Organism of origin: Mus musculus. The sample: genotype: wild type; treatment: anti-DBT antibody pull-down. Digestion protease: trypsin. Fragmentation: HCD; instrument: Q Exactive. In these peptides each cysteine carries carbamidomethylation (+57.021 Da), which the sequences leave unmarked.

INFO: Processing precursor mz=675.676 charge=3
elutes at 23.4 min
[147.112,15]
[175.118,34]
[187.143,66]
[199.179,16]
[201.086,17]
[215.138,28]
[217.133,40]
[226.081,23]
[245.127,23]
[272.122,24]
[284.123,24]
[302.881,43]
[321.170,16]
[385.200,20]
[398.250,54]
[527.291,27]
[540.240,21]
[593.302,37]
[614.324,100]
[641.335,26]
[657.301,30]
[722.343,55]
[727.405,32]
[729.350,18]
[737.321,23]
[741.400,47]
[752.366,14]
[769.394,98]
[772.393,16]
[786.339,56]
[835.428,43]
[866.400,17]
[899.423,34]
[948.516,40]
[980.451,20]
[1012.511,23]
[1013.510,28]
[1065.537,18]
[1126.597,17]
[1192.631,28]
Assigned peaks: 175.118 is y1 +R | 657.301 is y5 | 786.339 is y6 +E | 899.423 is y7 +I | 1012.511 is y8 +L | 398.250 is b4 | 527.291 is b5 +E | 641.335 is b6 +N | 321.170 is b6^2 | 769.394 is b7 +Q | 385.200 is b7^2 | 1013.510 is b9 +PF | 1126.597 is b10 +L | 593.302 is y5-CH4SO | 722.343 is y6-CH4SO | 835.428 is y7-CH4SO | 948.516 is y8-CH4SO | 1192.631 is y10-CH4SO | 752.366 is b7-NH3 | 741.400 is a7
Matches:
  RAVAENQPFLIEAM[+15.9949]TYR - 99%
Calculated monoisotopic mass: 2024.0149 Da; Bonds covered: 9 of 16; Neutral mass: 2024.006 Da